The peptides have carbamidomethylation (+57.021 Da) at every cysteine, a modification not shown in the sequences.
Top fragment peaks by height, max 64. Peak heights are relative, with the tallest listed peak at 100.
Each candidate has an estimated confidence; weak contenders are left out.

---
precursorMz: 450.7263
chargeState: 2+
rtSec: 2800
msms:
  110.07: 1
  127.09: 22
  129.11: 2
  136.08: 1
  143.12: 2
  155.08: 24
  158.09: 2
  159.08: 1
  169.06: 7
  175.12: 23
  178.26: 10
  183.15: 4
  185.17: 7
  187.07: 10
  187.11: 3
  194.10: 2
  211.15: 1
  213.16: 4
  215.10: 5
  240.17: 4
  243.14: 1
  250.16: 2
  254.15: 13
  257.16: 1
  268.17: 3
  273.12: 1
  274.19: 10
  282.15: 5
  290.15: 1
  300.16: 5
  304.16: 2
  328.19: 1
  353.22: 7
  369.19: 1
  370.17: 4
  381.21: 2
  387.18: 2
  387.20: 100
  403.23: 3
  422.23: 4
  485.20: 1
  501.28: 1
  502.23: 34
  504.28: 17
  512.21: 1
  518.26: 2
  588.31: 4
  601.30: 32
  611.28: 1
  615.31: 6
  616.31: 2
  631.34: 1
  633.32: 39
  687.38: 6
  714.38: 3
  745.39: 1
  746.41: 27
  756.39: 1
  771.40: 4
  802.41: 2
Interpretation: EGIVDPDR (firm, 99%)
Mods: none | Chemical formula: C37H61N11O15 | Calculated monoisotopic mass: 899.4349 Da | Precursor error: +3.5 ppm | Matched intensity: 52% | Bond coverage: 7 of 7 | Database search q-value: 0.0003 | Protein match: Agmatinase protein (speB1, Q2K9W6) | Observed mass: 899.438 Da | Order not fixed by the main ion series: none
Assignments:
158.09  y1-NH3+
159.08  a2+
169.06  b2-H2O+
175.12  y1+
185.17  int. IV-CO
187.07  b2+
187.11  int. VD-CO
213.16  int. IV
215.10  int. VD
273.12  y2-NH3+
282.15  b3-H2O+
290.15  y2+
300.16  b3+
328.19  int. IVD
369.19  y3-H2O+
370.17  y3-NH3+
381.21  b4-H2O+
387.20  y3+
485.20  y4-NH3+
502.23  y4+
601.30  y5+
714.38  y6+
771.40  y7+
Probably mixed in: GPIETEVR (2+, m/z 450.74): b2+ 155.08, b3+ 268.17, y2+ 274.19, y3+ 403.23, y4+ 504.28, y5+ 633.32, y6+ 746.41

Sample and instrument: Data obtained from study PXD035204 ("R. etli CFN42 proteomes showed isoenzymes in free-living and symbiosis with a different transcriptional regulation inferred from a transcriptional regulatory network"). Sample species: Rhizobium etli CFN 42. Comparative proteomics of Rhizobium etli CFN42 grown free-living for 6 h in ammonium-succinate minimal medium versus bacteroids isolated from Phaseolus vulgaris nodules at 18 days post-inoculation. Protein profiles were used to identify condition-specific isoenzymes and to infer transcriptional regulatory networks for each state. Recorded for this sample: strain: CFN42; material: bacteroids from root nodules; setting: symbiosis with Phaseolus vulgaris; time: 18 days post-inoculation. Proteolysis: trypsin. MS2 spectra: HCD, acquired on LTQ.